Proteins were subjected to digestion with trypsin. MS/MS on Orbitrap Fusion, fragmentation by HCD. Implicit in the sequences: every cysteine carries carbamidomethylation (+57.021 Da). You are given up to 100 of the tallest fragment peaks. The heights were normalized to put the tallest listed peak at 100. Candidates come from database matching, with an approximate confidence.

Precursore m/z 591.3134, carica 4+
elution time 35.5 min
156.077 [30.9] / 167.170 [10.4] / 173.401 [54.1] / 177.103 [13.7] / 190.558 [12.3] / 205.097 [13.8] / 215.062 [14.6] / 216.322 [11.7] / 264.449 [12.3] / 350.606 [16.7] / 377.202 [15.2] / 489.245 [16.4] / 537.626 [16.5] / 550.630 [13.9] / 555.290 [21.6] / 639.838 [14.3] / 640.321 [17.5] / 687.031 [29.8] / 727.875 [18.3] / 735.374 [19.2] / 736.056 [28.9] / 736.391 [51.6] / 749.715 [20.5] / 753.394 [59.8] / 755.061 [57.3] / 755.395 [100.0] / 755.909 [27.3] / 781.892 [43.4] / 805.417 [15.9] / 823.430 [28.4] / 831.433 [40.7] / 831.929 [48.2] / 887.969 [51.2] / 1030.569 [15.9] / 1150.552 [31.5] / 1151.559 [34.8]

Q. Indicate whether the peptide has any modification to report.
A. No, there is none to report.

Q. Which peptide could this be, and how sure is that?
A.
- VGFGNIIVFHKPANDPTTANIH - firm

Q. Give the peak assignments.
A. 156.08 = y(1), 177.10 = internal-GF-CO, 205.10 = internal-GF, 377.20 = y(7)²⁺, 555.29 = y(5), 687.03 = y(19)³⁺, 735.37 = y(7)-H2O, 736.06 = y(20)³⁺, 736.39 = b(21)³⁺, 753.39 = y(7), 755.06 = y(21)³⁺, 755.40 = y(21)³⁺ isotope, 781.89 = y(14)²⁺, 831.43 = y(15)²⁺, 831.93 = y(15)²⁺ isotope, 887.97 = y(16)²⁺, 1150.55 = y(11), 1151.56 = y(11) isotope

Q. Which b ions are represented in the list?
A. b21.

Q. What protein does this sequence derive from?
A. Signal peptidase I (sipT, A0A0D8FXK4), residues 76 to 97.

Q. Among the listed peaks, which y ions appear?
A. y1, y5, y7, y11, y14, y15, y16, y19, y20 and y21.